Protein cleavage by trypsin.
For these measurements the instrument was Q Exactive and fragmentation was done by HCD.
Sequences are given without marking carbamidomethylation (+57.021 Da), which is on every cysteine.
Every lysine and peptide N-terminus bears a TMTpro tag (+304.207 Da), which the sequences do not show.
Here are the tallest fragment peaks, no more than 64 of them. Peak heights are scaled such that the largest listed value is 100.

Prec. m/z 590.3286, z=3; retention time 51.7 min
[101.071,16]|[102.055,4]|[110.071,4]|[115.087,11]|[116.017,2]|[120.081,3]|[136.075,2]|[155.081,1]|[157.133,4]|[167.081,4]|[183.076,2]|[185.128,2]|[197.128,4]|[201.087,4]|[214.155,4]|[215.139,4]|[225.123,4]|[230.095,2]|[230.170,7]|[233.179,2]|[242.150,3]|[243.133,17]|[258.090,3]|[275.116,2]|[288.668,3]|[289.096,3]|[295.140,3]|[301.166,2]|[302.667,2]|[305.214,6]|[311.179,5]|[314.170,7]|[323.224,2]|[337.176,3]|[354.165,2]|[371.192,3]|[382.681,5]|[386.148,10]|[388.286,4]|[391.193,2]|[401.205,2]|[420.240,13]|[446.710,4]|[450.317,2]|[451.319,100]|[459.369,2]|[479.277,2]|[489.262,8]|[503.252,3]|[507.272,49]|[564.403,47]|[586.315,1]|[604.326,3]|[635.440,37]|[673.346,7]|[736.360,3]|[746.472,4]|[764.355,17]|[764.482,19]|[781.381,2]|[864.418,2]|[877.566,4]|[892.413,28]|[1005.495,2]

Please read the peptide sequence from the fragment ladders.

Charge 3+ and m/z 590.3286 put the neutral mass of the precursor at 1767.964 Da.

y series | from C-terminus | start H2O + H+ (19.018):
y1 451.319: +432.301 = K(+304.21)
y2 564.403: +113.084 = L/I
y3 635.440: +71.037 = A
y4 764.482: +129.042 = E
y5 877.566: +113.084 = L/I
End of the y ladder to MH+: 891.41 = a gap, not read here

b series, read from the N-terminus, beginning at a proton (1.007):
b1 420.240: +419.233 = D with the terminal +304.21
b2 507.272: +87.032 = S
b3 604.326: +97.054 = P
b4 764.355: +160.029 = C(+57.02)
b5 892.413: +128.058 = Q
b6 1005.495: +113.082 = L/I

The matched peptide reads DSPCQLEALK and has a calculated mass of 1767.969 Da. These steps cannot tell L from I.

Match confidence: 0.99
Annotation: {"451.319": "y1", "564.403": "y2", "635.440": "y3", "764.482": "y4", "877.566": "y5", "420.240": "b1", "507.272": "b2", "604.326": "b3", "764.355": "b4", "892.413": "b5", "1005.495": "b6", "746.472": "y4-H2O", "489.262": "b2-H2O", "586.315": "b3-H2O", "479.277": "a2", "736.360": "a4", "864.418": "a5", "157.133": "int. AL-CO", "183.076": "int. EA-H2O", "185.128": "int. AL", "201.087": "int. EA", "214.155": "int. QL-CO", "215.139": "int. LE-CO", "225.123": "int. LE-H2O", "230.095": "int. PC-CO", "242.150": "int. QL", "243.133": "int. LE", "258.090": "int. PC", "289.096": "int. CQ", "314.170": "int. LEA", "371.192": "int. QLE", "386.148": "int. PCQ", "101.071": "immonium Q", "102.055": "immonium E", "305.214": "intact tag"}